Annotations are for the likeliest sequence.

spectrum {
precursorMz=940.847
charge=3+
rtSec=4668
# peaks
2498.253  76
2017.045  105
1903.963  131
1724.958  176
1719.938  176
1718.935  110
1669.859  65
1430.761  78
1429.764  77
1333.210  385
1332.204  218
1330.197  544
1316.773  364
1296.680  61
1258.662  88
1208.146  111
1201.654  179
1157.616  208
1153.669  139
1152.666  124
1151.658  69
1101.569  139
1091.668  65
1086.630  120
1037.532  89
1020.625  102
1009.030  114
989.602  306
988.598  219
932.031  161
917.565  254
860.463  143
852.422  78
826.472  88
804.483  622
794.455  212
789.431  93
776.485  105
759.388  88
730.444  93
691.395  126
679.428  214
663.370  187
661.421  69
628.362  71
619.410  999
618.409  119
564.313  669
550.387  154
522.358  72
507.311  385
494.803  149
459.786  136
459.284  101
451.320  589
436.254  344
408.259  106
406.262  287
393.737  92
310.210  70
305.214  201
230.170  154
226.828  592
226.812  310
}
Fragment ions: 451.320 = y_1 +K[TMTpro], 522.358 = y_2 +A, 619.410 = y_3 +P, 310.210 = y_3(2+), 663.370 = y_10(2+), 1669.859 = y_13 +TQD, 1903.963 = y_15 +AY, 1009.030 = y_16(2+) +I, 1157.616 = y_19(2+) +PSI, 1208.146 = y_20(2+) +T, 406.262 = b_1 +[TMTpro]-T, 507.311 = b_2 +T, 691.395 = b_4 +PS, 804.483 = b_5 +I, 917.565 = b_6 +I, 988.598 = b_7 +A, 1151.658 = b_8 +Y, 2017.045 = b_16, 730.444 = y_4-NH3, 776.485 = a_5, 305.214 = tag ion
Proposed sequence: [TMTpro]-TTPSIIAYTQDGETLVGQPAK[TMTpro] with a sodium ion in place of a proton (+21.982 Da) (unlocalised) (0.90)
Measured neutral mass: 2819.519 Da

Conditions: Proteins were digested with trypsin. Analysis was carried out on Orbitrap Fusion Lumos.